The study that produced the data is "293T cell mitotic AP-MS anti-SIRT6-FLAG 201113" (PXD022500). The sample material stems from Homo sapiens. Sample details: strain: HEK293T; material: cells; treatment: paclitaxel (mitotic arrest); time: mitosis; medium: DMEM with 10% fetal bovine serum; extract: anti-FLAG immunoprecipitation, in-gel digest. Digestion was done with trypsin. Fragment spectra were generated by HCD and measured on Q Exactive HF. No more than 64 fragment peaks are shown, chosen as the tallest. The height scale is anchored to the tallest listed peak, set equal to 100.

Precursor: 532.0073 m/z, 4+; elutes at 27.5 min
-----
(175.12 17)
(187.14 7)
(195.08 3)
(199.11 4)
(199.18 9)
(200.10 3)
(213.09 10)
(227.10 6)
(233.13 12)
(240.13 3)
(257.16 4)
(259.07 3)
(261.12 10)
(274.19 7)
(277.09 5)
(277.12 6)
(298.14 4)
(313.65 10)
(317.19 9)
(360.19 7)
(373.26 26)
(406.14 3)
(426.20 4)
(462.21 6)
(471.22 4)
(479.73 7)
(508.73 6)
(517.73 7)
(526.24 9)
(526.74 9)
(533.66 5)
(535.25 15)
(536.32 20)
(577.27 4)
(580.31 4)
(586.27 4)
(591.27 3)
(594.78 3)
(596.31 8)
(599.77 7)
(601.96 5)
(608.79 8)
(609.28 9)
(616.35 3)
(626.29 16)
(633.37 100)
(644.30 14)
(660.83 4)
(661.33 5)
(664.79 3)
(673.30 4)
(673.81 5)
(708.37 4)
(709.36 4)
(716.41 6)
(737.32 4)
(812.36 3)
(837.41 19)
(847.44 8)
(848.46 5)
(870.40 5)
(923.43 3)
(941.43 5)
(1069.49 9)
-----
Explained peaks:
- y1 +R, 175.12
- y2 +V, 274.19
- y3 +V, 373.26
- y4 +Y, 536.32
- y5 +P, 633.37
- y5^2, 317.19
- b5, 644.30
- b7 +PE, 870.40
- b8 +A, 941.43
- b8^2, 471.22
- b9 +Q, 1069.49
- b9^2, 535.25
- b10^2 +F, 608.79
- b11^2 +E, 673.30
- y2-17, 257.16
- y5-17, 616.35
- y6-64, 716.41
- b2-18, 240.13
- b5-18, 626.29
- b5-18^2, 313.65
- b8-18, 923.43
- b8-18^2, 462.21
- b9-18^2, 526.24
- b9-17^2, 526.74
- b10-18^2, 599.77
- b11-17^2, 664.79
- internal-PE-28, 199.11
- internal-AQ, 200.10
- internal-DP, 213.09
- internal-PE, 227.10
- internal-PY-28, 233.13
- internal-EM(ox)-18, 259.07
- internal-PY, 261.12
- internal-EM(ox), 277.09
- internal-FE, 277.12
- internal-PEA, 298.14
- internal-PYV, 360.19
- internal-PEAQ, 426.20
- b10^2 13C, 609.28
- b11^2 13C, 673.81
First choice: EKDRDPEAQFEM(ox)PYVVR
Match confidence: 0.99
Mods: oxidation on M12
Molecular formula: C92H141N25O31S
Precursor mass error: +2.6 ppm
Intensity explained: 76%
Order not shown by the fragments: E1-D5, P6-E7